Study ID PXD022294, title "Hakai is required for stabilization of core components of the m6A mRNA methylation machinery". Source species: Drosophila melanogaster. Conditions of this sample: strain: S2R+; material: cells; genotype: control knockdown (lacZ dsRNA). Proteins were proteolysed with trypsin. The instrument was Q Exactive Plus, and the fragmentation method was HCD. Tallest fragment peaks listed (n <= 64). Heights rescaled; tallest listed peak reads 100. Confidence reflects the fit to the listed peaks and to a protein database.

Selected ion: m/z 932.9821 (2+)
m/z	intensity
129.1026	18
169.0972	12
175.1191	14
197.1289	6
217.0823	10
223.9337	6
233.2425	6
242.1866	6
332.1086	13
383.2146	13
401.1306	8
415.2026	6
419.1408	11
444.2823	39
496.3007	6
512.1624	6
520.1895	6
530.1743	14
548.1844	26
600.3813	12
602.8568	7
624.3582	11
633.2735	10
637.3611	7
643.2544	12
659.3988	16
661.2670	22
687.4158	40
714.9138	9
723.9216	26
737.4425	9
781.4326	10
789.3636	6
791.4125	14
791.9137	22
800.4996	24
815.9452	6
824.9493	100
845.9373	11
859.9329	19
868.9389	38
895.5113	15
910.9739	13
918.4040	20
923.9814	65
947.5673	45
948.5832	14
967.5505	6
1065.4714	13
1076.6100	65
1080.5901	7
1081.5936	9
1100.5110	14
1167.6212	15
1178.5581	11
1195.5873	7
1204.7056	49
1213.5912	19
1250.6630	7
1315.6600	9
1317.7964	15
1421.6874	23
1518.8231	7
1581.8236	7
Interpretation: TDSDELKEFISRPSLK - 0.99
Molecular formula: C81H133N21O29
Backbone bonds with an ion: 12 of 15
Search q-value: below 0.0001
Protein: Protein purity of essence (poe, Q9VLT5)
Position in protein: 4833-4848
Neutral mass: 1863.950 Da
Explained peaks:
y14++ 824.9493
parent-H2O++ 923.9814
y9+ 1076.6100
y10+ 1204.7056
y8+ 947.5673
y6+ 687.4158
y4+ 444.2823
y12++ 723.9216
b5+ 548.1844
y7+ 800.4996
b12+ 1421.6874
b6+ 661.2670
b8+ 918.4040
b15++ 859.9329
y1-H2O+ 129.1026
y11++ 659.3988
y11+ 1317.7964
b5-H2O+ 530.1743
b9+ 1065.4714
int(SDE) 332.1086
y5+ 600.3813
b6-H2O+ 643.2544
b4+ 419.1408
b10+ 1178.5581
b2+ 217.0823
y13++ 781.4326
a6+ 633.2735
y12-H2O++ 714.9138
b4-H2O+ 401.1306
y10++ 602.8568
y2-H2O+ 242.1866
y14-H2O++ 815.9452
b7+ 789.3636
a5+ 520.1895